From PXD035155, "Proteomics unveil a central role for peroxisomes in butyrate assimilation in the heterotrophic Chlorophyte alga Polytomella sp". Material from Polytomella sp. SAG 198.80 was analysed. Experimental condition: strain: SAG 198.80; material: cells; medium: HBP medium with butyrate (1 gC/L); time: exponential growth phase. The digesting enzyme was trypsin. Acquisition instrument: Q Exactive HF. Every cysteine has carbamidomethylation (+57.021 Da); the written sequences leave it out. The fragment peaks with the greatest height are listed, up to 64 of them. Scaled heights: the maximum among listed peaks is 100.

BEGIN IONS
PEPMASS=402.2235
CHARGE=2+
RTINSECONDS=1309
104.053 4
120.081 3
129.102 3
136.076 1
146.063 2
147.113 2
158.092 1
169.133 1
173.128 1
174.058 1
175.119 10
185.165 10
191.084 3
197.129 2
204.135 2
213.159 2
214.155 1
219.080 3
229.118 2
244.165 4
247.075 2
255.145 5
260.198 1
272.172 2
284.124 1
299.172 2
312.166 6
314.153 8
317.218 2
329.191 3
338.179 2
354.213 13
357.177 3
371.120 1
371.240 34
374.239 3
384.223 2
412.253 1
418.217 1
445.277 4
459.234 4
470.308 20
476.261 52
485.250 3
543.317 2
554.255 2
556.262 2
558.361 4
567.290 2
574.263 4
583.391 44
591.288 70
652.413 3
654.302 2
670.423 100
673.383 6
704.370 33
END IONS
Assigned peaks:
imm(F) 120.081
y1-NH3 158.092
y1 175.119
a2 185.165
b2 213.159
internal LD 229.118
y2-NH3 255.145
y2 272.172
y3-NH3 312.166
y3 329.191
y4-NH3 459.234
y4 476.261
y5-NH3 574.263
y5 591.288
y6 704.370
Peptide: VLDFGPR (confidence 99%)
Elemental formula: C37H58N10O10
Theoretical neutral mass: 802.4337 Da
Explained intensity: 41%
Cleavages seen: 6 of 6
Precursor neutral mass: 802.432 Da
Order not fixed by the main ion series: none
Looks chimeric with: MSLVPVR (2+), giving b2 219.080, y3 371.240, y4 470.308, y5 583.391, y6 670.423